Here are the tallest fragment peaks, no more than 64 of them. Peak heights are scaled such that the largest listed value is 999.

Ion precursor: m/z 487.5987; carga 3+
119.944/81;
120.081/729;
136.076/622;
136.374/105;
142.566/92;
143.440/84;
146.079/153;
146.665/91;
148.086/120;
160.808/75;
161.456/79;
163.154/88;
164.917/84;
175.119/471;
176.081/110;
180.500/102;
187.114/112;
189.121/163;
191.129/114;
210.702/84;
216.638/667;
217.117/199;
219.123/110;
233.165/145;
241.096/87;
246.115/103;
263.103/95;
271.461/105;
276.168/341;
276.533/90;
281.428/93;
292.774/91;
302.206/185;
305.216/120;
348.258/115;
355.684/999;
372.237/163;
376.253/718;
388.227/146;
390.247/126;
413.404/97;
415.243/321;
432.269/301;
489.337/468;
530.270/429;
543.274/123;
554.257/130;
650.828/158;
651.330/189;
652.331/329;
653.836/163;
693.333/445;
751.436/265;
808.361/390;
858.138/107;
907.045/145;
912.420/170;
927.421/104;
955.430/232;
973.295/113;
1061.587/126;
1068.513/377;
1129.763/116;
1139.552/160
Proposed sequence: (tmtpro)-ALFDYDRTR, probability 0.99
Mods: a TMTpro tag on the N-terminus
Molecular formula: C59[13C]7H102N16[15N]2O19
Theoretical neutral mass: 1459.7744 Da
Matched intensity: 60%
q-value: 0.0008
Protein: Disks large homolog 3 (Dlg3, P70175)
Residues: 526-534
Order not fixed by the main ion series: F3-D4, Y5-D6
Fragment annotation: {"y1": 175.12, "y2": 276.17, "y3": 432.27, "y3^2+": 216.64, "y5^2+": 355.68, "y8^2+": 543.27, "b1": 376.25, "b2": 489.34, "b4": 751.44, "y3-NH3": 415.24, "y4-NH3": 530.27, "y5-NH3": 693.33, "y6-NH3": 808.36, "y7-NH3": 955.43, "y8-NH3": 1068.51, "a1": 348.26, "FD internal": 263.10, "immonium F": 120.08, "immonium Y": 136.08, "intact tag": 305.22}

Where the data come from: Source organism: Mus musculus. Recorded for this sample: strain: Ts65Dn x B6C3F1 offspring; material: cerebral cortex synaptic fraction; extract: Triton-insoluble synaptic fraction. Enzymatic digestion was performed using trypsin. Analysis was carried out on Orbitrap Fusion.